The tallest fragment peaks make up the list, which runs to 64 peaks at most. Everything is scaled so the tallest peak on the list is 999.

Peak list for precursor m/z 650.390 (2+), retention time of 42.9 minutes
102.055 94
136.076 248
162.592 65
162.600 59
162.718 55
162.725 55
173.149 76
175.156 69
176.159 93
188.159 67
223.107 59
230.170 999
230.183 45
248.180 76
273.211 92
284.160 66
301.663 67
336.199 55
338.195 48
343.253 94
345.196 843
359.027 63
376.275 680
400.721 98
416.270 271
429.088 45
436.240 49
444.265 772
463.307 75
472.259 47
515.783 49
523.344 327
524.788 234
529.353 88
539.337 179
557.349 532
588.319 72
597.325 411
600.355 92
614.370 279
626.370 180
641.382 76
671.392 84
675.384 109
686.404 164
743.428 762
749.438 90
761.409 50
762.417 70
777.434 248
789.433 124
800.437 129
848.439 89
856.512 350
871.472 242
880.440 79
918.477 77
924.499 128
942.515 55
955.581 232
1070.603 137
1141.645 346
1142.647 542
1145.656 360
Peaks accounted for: 376.28 y1 +K(+229.16); 523.34 y2 +F; 686.40 y3 +Y; 743.43 y4 +G; 856.51 y5 +I; 955.58 y6 +V; 345.20 b1 +(+229.16)-D; 444.27 b2 +V; 557.35 b3 +I; 614.37 b4 +G; 777.43 b5 +Y; 924.50 b6 +F; 539.34 b3-H2O; 416.27 a2; 529.35 a3; 749.44 a5; 641.38 precursor-H2O²⁺; 136.08 imm Y; 230.17 intact tag
First choice: (+229.16)-DVIGYFK(+229.16)
Est. probability: 0.99
Could also be: n/a
PTMs: a TMT 6/10/11-plex tag on the N-terminus and a TMT 6/10/11-plex tag on K7
Formula: C57[13C]8H100N10[15N]2O15
Theoretical neutral mass: 1298.7640 Da
Intensity explained: 59%
Bond coverage: 6 of 6
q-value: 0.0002
Measured neutral mass: 1298.765 Da

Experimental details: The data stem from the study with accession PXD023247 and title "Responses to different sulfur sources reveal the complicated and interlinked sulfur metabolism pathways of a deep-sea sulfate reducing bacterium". Sample organism: Oceanidesulfovibrio marinus. The sample: run type: fraction series; strain: CS1; material: cells. Enzymatic digestion was performed using trypsin. Fragment spectra were generated by HCD and measured on Q Exactive Plus.